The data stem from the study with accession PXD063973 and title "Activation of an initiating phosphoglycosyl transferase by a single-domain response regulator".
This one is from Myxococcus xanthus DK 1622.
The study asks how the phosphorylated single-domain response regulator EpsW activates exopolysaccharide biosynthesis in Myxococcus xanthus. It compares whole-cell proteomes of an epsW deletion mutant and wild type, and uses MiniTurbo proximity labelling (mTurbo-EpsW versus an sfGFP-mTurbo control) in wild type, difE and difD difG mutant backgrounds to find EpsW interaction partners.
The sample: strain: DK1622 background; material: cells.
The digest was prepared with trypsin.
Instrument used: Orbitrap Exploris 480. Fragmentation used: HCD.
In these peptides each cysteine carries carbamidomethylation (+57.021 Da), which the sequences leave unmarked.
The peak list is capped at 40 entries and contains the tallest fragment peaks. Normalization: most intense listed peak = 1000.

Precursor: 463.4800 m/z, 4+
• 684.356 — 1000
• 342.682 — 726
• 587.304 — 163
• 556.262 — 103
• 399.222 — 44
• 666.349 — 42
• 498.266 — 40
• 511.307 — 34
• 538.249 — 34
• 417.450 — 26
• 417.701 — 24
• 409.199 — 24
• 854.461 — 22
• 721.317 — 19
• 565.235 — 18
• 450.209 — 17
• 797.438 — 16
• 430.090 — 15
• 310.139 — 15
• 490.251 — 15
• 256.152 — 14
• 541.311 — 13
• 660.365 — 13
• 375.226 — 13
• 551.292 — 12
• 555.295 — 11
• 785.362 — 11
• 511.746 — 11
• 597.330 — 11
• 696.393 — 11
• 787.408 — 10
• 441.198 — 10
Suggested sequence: ALPKTDLHCHLDGSMR
Estimated confidence: high
Formula: C77H127N25O24S2
Matched intensity: 9%
Bond coverage: 5 of 15
Protein match: adenosine deaminase (add, Q1DC52)
Position in protein: 8-23
Species: Myxococcus xanthus
Neutral mass: 1849.891 Da
Ions assigned: 417.450 = y14⁴⁺, 417.701 = y14⁴⁺ 13C, 450.209 = y4, 556.262 = y14³⁺, 565.235 = y5, 721.317 = y12²⁺, 785.362 = y13²⁺
Probably mixed in: AGLPPDVEK [z=2] - 490.251 = y4, 587.304 = y5, 684.356 = y6, 797.438 = y7, 854.461 = y8